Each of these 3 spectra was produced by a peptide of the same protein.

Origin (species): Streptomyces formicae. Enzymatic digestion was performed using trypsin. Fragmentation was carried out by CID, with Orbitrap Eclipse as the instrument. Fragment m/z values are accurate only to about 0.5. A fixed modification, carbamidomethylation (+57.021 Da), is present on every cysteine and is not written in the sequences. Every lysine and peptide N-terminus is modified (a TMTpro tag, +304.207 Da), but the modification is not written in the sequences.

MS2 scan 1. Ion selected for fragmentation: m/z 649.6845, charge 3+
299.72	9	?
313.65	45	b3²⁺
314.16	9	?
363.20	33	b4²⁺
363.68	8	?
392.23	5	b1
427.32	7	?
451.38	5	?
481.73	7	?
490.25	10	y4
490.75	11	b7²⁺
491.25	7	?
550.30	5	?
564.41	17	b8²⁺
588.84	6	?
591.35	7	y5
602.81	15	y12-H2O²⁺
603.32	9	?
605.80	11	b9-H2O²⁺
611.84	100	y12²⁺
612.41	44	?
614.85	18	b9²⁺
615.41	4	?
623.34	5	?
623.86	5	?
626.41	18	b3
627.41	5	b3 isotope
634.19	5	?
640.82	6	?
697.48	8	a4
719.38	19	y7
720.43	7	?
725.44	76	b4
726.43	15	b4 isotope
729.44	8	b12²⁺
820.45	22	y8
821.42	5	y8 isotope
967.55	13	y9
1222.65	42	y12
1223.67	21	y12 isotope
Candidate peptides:
#1 SPHVPSAFTGATPAFR, 99%

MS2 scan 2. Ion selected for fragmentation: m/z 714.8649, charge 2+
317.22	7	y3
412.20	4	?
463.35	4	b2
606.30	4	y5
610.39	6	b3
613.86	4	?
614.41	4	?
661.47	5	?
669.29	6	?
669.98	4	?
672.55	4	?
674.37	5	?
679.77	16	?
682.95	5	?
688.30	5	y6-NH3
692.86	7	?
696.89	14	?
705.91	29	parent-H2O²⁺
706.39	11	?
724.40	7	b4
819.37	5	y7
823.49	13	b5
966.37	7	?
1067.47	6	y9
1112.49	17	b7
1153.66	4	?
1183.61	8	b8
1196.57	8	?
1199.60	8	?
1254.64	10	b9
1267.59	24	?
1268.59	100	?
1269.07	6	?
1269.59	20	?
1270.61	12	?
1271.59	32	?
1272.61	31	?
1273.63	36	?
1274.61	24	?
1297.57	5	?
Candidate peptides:
#1 GTFNVCEAAR, 99%

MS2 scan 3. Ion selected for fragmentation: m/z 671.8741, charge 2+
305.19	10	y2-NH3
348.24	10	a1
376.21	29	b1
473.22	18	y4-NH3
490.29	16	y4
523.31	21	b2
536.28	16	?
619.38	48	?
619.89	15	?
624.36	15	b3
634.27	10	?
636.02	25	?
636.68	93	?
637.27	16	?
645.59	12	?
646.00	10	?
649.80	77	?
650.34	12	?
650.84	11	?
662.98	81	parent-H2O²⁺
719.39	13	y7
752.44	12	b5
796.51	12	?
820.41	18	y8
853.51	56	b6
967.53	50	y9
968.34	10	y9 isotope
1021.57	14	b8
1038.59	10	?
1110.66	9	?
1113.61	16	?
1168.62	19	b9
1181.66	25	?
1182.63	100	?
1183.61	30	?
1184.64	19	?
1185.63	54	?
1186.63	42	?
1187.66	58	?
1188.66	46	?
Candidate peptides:
#1 AFTGATPAFR, 99%

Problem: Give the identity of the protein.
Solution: UDP-glucose 4-epimerase (KY5_0698, A0A291Q2K6).

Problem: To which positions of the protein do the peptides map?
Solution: SPHVPSAFTGATPAFR (5-20), AFTGATPAFR (11-20), GTFNVCEAAR (112-121).

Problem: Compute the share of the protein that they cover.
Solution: 8% coverage, from 26 of 340 residues.